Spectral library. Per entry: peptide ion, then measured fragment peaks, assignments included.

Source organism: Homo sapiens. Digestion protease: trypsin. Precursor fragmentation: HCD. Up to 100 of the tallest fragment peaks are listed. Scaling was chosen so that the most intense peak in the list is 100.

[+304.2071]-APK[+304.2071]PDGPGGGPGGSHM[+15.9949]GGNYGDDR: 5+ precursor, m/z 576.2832
110.071	13	imm(H)
115.087	2	?
136.076	4	imm(Y)
155.081	7	internal GP
158.092	1	y1-NH3
175.119	17	y1
185.092	3	internal PD-CO
212.103	5	internal GPG
213.087	12	internal PD
221.103	1	?
224.103	2	?
225.098	2	internal SH
230.171	3	?
252.098	2	?
269.124	4	internal GPGG
270.109	10	internal PDG
273.119	2	y2-NH3
281.125	2	?
290.146	30	y2
305.215	8	whole tag
309.120	2	?
311.146	2	?
321.155	7	?
326.146	2	?
333.156	1	?
348.258	3	a1
376.253	23	b1
378.177	1	?
388.289	7	?
405.172	2	y3
406.173	4	?
408.200	3	?
436.194	3	internal PGGSH
439.311	16	?
452.807	9	?
453.308	100	b3 2+
457.859	2	?
461.306	4	?
462.194	6	y4
479.194	4	y14 3+
490.333	4	?
502.368	2	internal PK[+304.2071]-CO
510.348	2	?
530.363	4	internal PK[+304.2071]
537.223	4	y10-CH4SO 2+
547.233	2	?
559.348	16	b5 2+
567.332	2	?
568.567	2	y18 3+
569.225	3	y10 2+
587.358	3	?
587.859	32	b6 2+
607.260	2	?
609.248	2	?
625.256	5	y5
637.760	5	y13-CH4SO 2+
656.393	2	?
664.895	2	b8 2+
669.758	4	y13 2+
677.781	2	?
686.286	10	y14-CH4SO 2+
712.913	1	b10-H2O 2+
714.796	4	y15-CH4SO 2+
715.299	4	y15-CH4SO 2+ iso1
718.285	7	y14 2+
721.918	2	b10 2+
739.299	3	y6
742.439	2	internal PK[+304.2071]PD
743.308	4	y16-CH4SO 2+
743.810	5	y16-CH4SO 2+ iso1
744.475	2	?
745.472	3	?
746.795	3	y15 2+
747.300	3	y15 2+ iso1
748.483	2	?
749.485	3	?
750.490	4	?
754.302	1	?
763.310	2	?
771.817	8	y17-CH4SO 2+
772.320	11	y17-CH4SO 2+ iso1
775.303	2	y16 2+
796.319	5	y7
799.467	2	internal PK[+304.2071]PDG
803.818	5	y17 2+
804.319	5	y17 2+ iso1
820.845	3	?
848.852	2	?
849.358	3	?
852.343	2	y18 2+
853.342	22	y8
936.379	16	y9-CH4SO
962.563	2	?
1000.377	5	y9
1019.590	2	?
1073.437	3	y10-CH4SO
1082.432	2	?
1160.467	2	y11-CH4SO
1217.491	1	y12-CH4SO
1274.511	2	y13-CH4SO
Probability correct: 99%

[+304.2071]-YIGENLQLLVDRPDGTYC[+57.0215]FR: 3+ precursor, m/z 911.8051
110.071	10	?
112.087	7	imm(R-NH3)
115.087	4	?
116.071	4	?
120.081	11	imm(F)
136.075	12	imm(Y)
143.017	3	?
143.072	4	?
157.108	4	y1-H2O
158.092	7	y1-NH3
175.119	36	y1
187.071	4	internal GE
230.171	6	?
233.180	4	?
242.150	6	internal LQ
280.111	3	?
301.114	6	internal GEN
305.161	5	y2-NH3
305.215	7	whole tag
322.187	7	y2
369.188	7	internal DRP
414.198	6	internal IGEN
440.284	10	a1
441.238	3	?
451.321	5	?
465.191	7	y3-NH3
468.279	29	b1
482.216	4	y3
497.780	8	?
577.756	5	y9-NH3 2+
581.363	17	b2
586.268	31	y9 2+
638.384	8	b3
645.278	4	y4
655.339	3	?
702.391	3	?
706.373	5	?
749.364	4	?
759.320	3	?
767.426	16	b4
803.348	100	y6
860.494	4	?
862.451	4	?
881.469	28	b5
901.352	4	y7-NH3
906.469	5	?
918.376	4	y7
927.474	4	?
966.032	7	b14 2+
966.535	16	?
975.979	4	?
983.993	6	y16 2+
984.494	15	?
994.554	12	b6
998.404	5	y8-NH3
1015.428	31	y8
1077.026	4	y18 2+
1077.526	17	?
1103.632	4	?
1111.490	4	?
1112.483	4	?
1122.610	9	b7
1133.567	4	y19 2+
1134.067	21	?
1153.511	5	y9-H2O
1154.507	14	y9-NH3
1171.527	11	y9
1172.532	12	y9 iso1
1207.112	3	?
1215.595	7	?
1235.704	3	b8
1242.126	3	?
1244.123	4	?
1251.619	6	?
1253.119	7	?
1265.127	3	?
1269.518	10	?
1270.523	10	?
1278.125	7	?
1278.623	19	?
1286.635	23	?
1287.135	69	?
1301.129	3	?
1326.592	3	?
1368.597	9	y11-NH3
1369.600	11	y11-NH3 iso1
1402.737	3	?
1439.679	3	?
1481.681	8	y12-NH3
1482.685	11	y12-NH3 iso1
1552.769	3	?
1563.871	4	?
1594.766	6	y13-NH3
1595.767	8	y13-NH3 iso1
1723.828	4	?
1769.923	6	?
1770.913	11	?
1775.927	8	?
2137.013	3	?
Probability correct: 99%

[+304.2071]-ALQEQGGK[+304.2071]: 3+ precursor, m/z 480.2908
110.071	2	?
115.051	4	internal GG
140.082	1	?
141.066	3	?
147.076	4	?
167.081	3	?
169.061	7	?
186.087	2	internal QG
194.648	6	?
195.076	4	?
212.103	3	?
213.087	4	?
223.071	2	?
226.165	7	y1 2+
227.748	4	?
230.114	2	internal QE-CO
230.172	4	?
233.183	5	?
240.098	20	internal QE-H2O
241.082	16	?
241.097	1	?
242.150	4	internal LQ
245.172	2	?
254.676	9	y2 2+
258.108	4	internal QE
280.094	3	?
297.120	2	?
305.216	16	whole tag
309.202	5	?
338.211	9	?
348.259	13	a1
351.130	3	?
363.130	2	?
376.253	100	b1
388.292	6	?
391.125	3	?
451.322	24	y1
461.342	10	a2
465.263	3	?
488.335	2	?
489.337	92	b2
506.365	21	?
508.343	26	y2
564.364	2	?
565.365	69	y3
589.400	8	a3
600.773	1	?
617.396	56	b3
634.432	1	?
676.396	16	y4-NH3
693.426	6	y4
694.420	2	?
701.418	3	?
718.447	6	a4
729.416	2	b4-NH3
746.437	18	b4
787.430	4	?
822.465	4	y5
898.466	2	?
Probability correct: 99%